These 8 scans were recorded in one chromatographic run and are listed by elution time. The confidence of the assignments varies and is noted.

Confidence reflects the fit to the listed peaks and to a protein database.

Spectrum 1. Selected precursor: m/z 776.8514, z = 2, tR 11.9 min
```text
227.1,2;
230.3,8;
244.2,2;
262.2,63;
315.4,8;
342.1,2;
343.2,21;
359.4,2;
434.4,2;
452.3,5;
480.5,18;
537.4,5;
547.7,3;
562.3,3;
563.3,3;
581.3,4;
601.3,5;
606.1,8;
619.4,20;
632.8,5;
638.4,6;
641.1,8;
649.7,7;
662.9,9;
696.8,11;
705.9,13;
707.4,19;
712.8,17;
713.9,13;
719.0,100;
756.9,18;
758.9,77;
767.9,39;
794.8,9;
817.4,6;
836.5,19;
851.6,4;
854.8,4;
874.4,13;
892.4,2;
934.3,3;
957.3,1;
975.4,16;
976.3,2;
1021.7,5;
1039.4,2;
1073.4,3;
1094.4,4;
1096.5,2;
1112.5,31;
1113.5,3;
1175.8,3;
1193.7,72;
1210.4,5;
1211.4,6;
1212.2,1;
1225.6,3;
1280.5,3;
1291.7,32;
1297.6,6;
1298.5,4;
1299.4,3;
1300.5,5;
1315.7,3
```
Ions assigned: {"262.2": "y2", "434.4": "y4", "562.3": "y5", "619.4": "y6", "1073.4": "y10", "537.4": "y10²⁺", "1210.4": "y11", "606.1": "y11²⁺", "343.2": "b1", "480.5": "b2", "581.3": "b3", "638.4": "b4", "1291.7": "b10", "244.2": "y2-H2O", "601.3": "y6-H2O", "817.4": "y8-H3PO4", "874.4": "y9-H3PO4", "975.4": "y10-H3PO4", "1112.5": "y11-H3PO4", "563.3": "b3-H2O", "707.4": "b5-H3PO4", "836.5": "b6-H3PO4", "1021.7": "b8-H3PO4", "1193.7": "b10-H3PO4", "641.1": "b11-H3PO4²⁺", "315.4": "a1", "452.3": "a2", "767.9": "precursor-H2O²⁺", "976.3": "y10-H3PO4 13C", "1113.5": "y11-H3PO4 13C"}
Plausible peptides:
#1 [+229.1629]-LHTGS[+79.9663]EGQGDSR 90%
#2 [+229.1629]-LHTGSEGQGDS[+79.9663]R 5%
Too few site-determining ions to place the modification firmly.
Precursor mass error: +0.1 ppm
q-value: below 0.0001
Protein: Rap1 GTPase-activating protein 2 (RAP1GAP2, Q684P5)
Position in protein: 570-581
Neutral mass: 1551.688 Da
Order not shown by the fragments: S5-E6, G9-D10, S11-R12

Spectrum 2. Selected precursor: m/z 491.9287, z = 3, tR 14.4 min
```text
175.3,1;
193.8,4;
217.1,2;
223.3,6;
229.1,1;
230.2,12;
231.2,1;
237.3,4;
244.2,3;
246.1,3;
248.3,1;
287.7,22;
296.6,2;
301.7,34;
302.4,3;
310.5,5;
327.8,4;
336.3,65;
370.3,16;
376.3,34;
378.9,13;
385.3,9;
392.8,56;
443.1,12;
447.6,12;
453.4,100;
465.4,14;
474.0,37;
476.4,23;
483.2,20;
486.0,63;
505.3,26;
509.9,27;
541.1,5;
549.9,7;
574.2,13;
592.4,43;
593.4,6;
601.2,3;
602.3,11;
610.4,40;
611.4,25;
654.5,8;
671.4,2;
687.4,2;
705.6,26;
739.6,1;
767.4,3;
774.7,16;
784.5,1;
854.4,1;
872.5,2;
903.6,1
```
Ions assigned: {"376.3": "y1", "505.3": "y2", "592.4": "y3", "296.6": "y3²⁺", "872.5": "y5", "193.8": "b1²⁺", "237.3": "b2²⁺", "602.3": "b3", "301.7": "b3²⁺", "385.3": "b4²⁺", "549.9": "b7²⁺", "687.4": "y4-H2O", "903.6": "y6-H3PO4", "671.4": "b4-H3PO4", "336.3": "b4-H3PO4²⁺", "784.5": "b5-H3PO4", "392.8": "b5-H3PO4²⁺", "476.4": "b6-H2O²⁺", "486.0": "precursor-H2O³⁺", "593.4": "y3 13C"}
Plausible peptides:
#1 [+229.1629]-RSES[+79.9663]LSEK[+229.1629] 99%
Precursor mass error: +0.1 ppm
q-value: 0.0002
Protein: Synaptopodin-2 (SYNPO2, Q9UMS6)
Position in protein: 360-367
Neutral mass: 1472.764 Da
Order not shown by the fragments: none

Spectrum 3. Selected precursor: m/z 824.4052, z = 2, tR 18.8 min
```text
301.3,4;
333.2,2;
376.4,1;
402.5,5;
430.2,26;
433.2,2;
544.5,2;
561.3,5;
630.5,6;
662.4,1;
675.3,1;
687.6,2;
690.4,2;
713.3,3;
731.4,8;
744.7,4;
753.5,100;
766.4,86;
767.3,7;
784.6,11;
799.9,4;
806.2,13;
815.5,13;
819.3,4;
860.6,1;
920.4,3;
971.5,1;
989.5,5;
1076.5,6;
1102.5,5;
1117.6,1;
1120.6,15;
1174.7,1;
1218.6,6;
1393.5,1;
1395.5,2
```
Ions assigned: {"433.2": "y2", "561.3": "y3", "1218.6": "y8", "301.3": "b1", "430.2": "b2", "690.4": "b4", "819.3": "b5", "920.4": "b6", "630.5": "y4-H3PO4", "731.4": "y5-H3PO4", "860.6": "y6-H3PO4", "1120.6": "y8-H3PO4", "989.5": "b7-H3PO4", "1117.6": "b8-H3PO4", "1174.7": "b9-H3PO4", "815.5": "precursor-H2O²⁺"}
Plausible peptides:
#1 [+229.1629]-AEPYETS[+79.9663]QGK[+229.1629] 98%
Precursor mass error: -0.0 ppm
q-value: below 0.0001
Protein: Serine/threonine-protein kinase tousled-like 2 (TLK2, Q86UE8)
Position in protein: 67-76
Neutral mass: 1646.796 Da
Order not shown by the fragments: P3-Y4, G9-K10

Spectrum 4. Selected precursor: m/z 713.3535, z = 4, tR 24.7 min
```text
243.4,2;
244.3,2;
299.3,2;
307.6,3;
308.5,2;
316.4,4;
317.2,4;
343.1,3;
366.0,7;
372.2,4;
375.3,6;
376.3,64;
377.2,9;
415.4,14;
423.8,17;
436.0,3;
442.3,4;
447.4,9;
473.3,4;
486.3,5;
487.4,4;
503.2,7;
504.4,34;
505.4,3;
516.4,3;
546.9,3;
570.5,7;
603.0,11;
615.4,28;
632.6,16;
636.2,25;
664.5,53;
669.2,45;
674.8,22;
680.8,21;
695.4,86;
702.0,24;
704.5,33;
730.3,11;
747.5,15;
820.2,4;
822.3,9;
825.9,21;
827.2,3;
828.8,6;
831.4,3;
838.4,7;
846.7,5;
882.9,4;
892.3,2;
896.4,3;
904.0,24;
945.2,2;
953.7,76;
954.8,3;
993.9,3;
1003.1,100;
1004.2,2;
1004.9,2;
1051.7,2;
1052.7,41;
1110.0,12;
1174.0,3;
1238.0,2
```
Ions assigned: {"376.3": "y1", "504.4": "y2", "632.6": "y3", "747.5": "y4", "423.8": "y5²⁺", "473.3": "y6²⁺", "822.3": "b14²⁺", "904.0": "b15²⁺", "953.7": "b16²⁺", "1003.1": "b17²⁺", "1052.7": "b18²⁺", "1110.0": "b19²⁺", "486.3": "y2-H2O", "615.4": "y3-NH3", "730.3": "y4-NH3", "377.2": "y1 13C", "505.4": "y2 13C"}
Plausible peptides:
#1 [+229.1629]-SSGSGSS[+79.9663]VADERVDYVVVDQQK[+229.1629] 20%
#2 [+229.1629]-SS[+79.9663]GSGSSVADERVDYVVVDQQK[+229.1629] 20%
#3 [+229.1629]-SSGS[+79.9663]GSSVADERVDYVVVDQQK[+229.1629] 20%
#4 [+229.1629]-SSGSGS[+79.9663]SVADERVDYVVVDQQK[+229.1629] 15%
Too few site-determining ions to place the modification firmly.
Neutral mass: 2849.385 Da

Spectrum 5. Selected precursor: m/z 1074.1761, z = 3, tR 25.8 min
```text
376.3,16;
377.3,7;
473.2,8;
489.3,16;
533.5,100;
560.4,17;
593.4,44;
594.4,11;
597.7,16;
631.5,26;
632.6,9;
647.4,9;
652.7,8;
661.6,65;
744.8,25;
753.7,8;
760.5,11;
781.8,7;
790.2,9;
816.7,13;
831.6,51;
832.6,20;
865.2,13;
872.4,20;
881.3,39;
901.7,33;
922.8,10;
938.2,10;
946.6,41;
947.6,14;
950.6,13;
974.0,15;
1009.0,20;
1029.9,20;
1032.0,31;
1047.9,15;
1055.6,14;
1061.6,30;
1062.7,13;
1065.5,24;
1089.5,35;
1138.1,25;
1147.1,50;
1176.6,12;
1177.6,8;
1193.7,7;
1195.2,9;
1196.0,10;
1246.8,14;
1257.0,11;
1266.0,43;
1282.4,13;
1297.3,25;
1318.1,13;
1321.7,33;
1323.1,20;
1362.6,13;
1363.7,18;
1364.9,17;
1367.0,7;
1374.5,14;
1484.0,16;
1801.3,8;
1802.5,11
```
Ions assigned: {"376.3": "y1", "489.3": "y2", "560.4": "y3", "631.5": "y4", "760.5": "y5", "831.6": "y6", "946.6": "y7", "1061.6": "y8", "1176.6": "y9", "1362.6": "y11", "593.4": "b3", "1065.5": "b5", "533.5": "b5²⁺", "1193.7": "b6", "1321.7": "b7", "661.6": "b7²⁺", "753.7": "b9²⁺", "781.8": "b10²⁺", "1138.1": "b16²⁺", "1367.0": "b21²⁺", "816.7": "b11-H3PO4²⁺", "881.3": "b12-H3PO4²⁺", "974.0": "b14-H3PO4²⁺", "1032.0": "b15-H3PO4²⁺", "1089.5": "b16-H3PO4²⁺", "1246.8": "b19-H3PO4²⁺", "1282.4": "b20-H3PO4²⁺", "1374.5": "b22-H3PO4²⁺", "901.7": "y15²⁺ or y16-H3PO4²⁺", "950.6": "b4 or y16²⁺", "594.4": "b3 13C", "632.6": "y4 13C", "832.6": "y6 13C", "947.6": "y7 13C", "1062.7": "y8 13C", "1177.6": "y9 13C"}
Plausible peptides:
#1 [+229.1629]-FTDK[+229.1629]DQQPSGS[+79.9663]EGEDDDAEAALK[+229.1629] 85%
#2 [+229.1629]-FTDK[+229.1629]DQQPS[+79.9663]GSEGEDDDAEAALK[+229.1629] 15%
Too few site-determining ions to place the modification firmly.
Precursor mass error: -0.0 ppm
Protein: THUMP domain-containing protein 1 (THUMPD1, Q9NXG2)
Position in protein: 78-100
Neutral mass: 3219.506 Da
Order not shown by the fragments: F1-D3, K4-D5, P8-S9, S11-E12, G13-E14

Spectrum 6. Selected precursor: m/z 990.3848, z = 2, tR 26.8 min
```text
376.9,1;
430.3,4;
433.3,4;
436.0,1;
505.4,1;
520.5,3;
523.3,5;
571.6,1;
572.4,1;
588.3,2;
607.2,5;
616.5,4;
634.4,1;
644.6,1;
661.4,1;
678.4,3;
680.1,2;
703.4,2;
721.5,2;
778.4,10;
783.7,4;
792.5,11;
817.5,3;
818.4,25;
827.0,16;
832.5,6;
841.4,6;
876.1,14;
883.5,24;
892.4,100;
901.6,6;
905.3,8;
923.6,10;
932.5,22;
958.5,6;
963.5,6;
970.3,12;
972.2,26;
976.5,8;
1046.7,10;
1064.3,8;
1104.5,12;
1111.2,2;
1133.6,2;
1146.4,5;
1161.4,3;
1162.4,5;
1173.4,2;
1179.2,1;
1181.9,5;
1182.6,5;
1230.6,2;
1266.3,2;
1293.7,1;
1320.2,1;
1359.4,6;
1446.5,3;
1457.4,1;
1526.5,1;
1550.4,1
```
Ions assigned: {"523.3": "y4", "1162.4": "y10", "430.3": "b2", "616.5": "b3", "703.4": "b4", "818.4": "b5", "905.3": "b6", "976.5": "b7", "1104.5": "b8", "1161.4": "b9", "841.4": "b13²⁺", "778.4": "y7-H3PO4", "1064.3": "y10-H3PO4", "958.5": "b7-H2O", "1230.6": "b10-H3PO4", "792.5": "b13-H3PO4²⁺", "588.3": "a3", "1133.6": "a9", "876.1": "b14-H3PO4²⁺ or y7"}
Plausible peptides:
#1 [+229.1629]-AEWSDSAQGS[+79.9663]ESHS[+79.9663]L 85%
#2 [+229.1629]-AEWSDSAQGSES[+79.9663]HS[+79.9663]L 10%
#3 [+229.1629]-AEWSDSAQGS[+79.9663]ES[+79.9663]HSL 5%
Too few site-determining ions to place the modification firmly.
Precursor mass error: +0.0 ppm
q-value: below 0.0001
Protein: HLA class I histocompatibility antigen, alpha chain E (HLA-E, P13747)
Position in protein: 344-358
Neutral mass: 1978.755 Da
Order not shown by the fragments: A1-E2, S10-E11, S12-H13, S14-L15

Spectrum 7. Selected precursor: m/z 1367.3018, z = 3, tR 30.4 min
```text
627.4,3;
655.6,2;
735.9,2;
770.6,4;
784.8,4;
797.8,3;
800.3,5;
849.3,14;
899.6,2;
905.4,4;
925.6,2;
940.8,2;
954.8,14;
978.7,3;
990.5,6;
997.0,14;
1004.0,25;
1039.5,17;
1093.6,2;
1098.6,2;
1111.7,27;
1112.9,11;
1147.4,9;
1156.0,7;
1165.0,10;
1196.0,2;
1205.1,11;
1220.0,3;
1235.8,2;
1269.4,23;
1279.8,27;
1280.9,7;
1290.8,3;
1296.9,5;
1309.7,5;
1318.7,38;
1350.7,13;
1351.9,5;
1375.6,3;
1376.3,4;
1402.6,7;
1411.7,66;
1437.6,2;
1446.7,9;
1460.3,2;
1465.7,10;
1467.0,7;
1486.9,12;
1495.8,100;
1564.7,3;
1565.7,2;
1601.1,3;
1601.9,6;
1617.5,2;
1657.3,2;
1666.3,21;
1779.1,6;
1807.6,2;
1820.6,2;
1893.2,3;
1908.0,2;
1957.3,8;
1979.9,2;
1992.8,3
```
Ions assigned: {"770.6": "y9", "899.6": "y10", "1111.7": "y12", "1279.8": "y14", "1350.7": "y15", "1465.7": "y16", "1564.7": "y17", "1820.6": "y35²⁺", "784.8": "b11²⁺", "849.3": "b12²⁺", "1004.0": "b15²⁺", "1039.5": "b16²⁺", "1147.4": "b18²⁺", "1205.1": "b19²⁺", "1779.1": "b31²⁺", "1807.6": "b32²⁺", "1957.3": "b36²⁺", "1235.8": "b8-NH3", "800.3": "b12-H3PO4²⁺", "905.4": "b14-H3PO4²⁺", "990.5": "b16-H3PO4²⁺", "1156.0": "b19-H3PO4²⁺", "1220.0": "b21-H3PO4²⁺", "1446.7": "b26-H3PO4²⁺", "1112.9": "y12 13C", "1280.9": "y14 13C", "1351.9": "y15 13C", "1565.7": "y17 13C"}
Plausible peptides:
#1 [+229.1629]-SGSGPS[+79.9663]LK[+229.1629]GEEEPLVASEDGAVDAPAPDEPEGGDGAAP 40%
#2 [+229.1629]-S[+79.9663]GSGPSLK[+229.1629]GEEEPLVASEDGAVDAPAPDEPEGGDGAAP 30%
#3 [+229.1629]-SGS[+79.9663]GPSLK[+229.1629]GEEEPLVASEDGAVDAPAPDEPEGGDGAAP 25%
Too few site-determining ions to place the modification firmly.
Protein: Leukosialin (SPN, P16150)
Position in protein: 363-400
Neutral mass: 4098.884 Da

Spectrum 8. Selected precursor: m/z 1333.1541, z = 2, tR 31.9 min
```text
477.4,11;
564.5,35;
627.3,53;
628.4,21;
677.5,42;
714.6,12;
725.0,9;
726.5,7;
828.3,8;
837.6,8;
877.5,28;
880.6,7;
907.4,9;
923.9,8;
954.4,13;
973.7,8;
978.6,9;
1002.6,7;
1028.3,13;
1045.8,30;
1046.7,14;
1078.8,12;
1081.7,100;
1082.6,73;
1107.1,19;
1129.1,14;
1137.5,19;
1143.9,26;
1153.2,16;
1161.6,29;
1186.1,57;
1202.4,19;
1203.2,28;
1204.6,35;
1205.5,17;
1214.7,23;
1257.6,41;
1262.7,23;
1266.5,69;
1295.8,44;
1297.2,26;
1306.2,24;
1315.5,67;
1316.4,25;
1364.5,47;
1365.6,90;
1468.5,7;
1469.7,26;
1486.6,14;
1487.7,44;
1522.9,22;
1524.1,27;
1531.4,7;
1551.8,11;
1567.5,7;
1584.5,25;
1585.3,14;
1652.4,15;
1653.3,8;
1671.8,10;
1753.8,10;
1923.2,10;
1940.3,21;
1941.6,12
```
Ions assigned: {"477.4": "y2", "564.5": "y3", "677.5": "y4", "877.5": "y6", "1081.7": "y8", "1364.5": "y11", "1522.9": "y13", "1469.7": "b13", "1584.5": "b14", "627.3": "b5-H3PO4", "1045.8": "b9-H3PO4", "1486.6": "b14-H3PO4", "628.4": "b5-H3PO4 13C", "1046.7": "b9-H3PO4 13C", "1082.6": "y8 13C"}
Plausible peptides:
#1 [+229.1629]-AAS[+79.9663]ADSTTEGTPADGFTVLSTK[+229.1629] 90%
#2 [+229.1629]-AASADS[+79.9663]TTEGTPADGFTVLSTK[+229.1629] 5%
Too few site-determining ions to place the modification firmly.
Precursor mass error: -0.0 ppm
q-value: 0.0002
Protein: Core histone macro-H2A.1 (MACROH2A1, O75367)
Position in protein: 168-189
Neutral mass: 2664.294 Da
Order not shown by the fragments: A1-E9, G10-T11, P12-A13, G15-F16, T17-V18, T21-K22

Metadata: Organism: Homo sapiens. Sample details: strain: ALL-5 primary acute lymphoblastic leukemia cells; material: cells (G1 phase, elutriated); health: acute lymphoblastic leukemia; medium: Iscove's Modified Dulbecco's Medium with supplements; extract: phosphopeptide enriched (TiO2 and Fe-NTA). Digestion enzyme: trypsin. The data come from Orbitrap Fusion Lumos. Fragment m/z values are accurate only to about 0.5.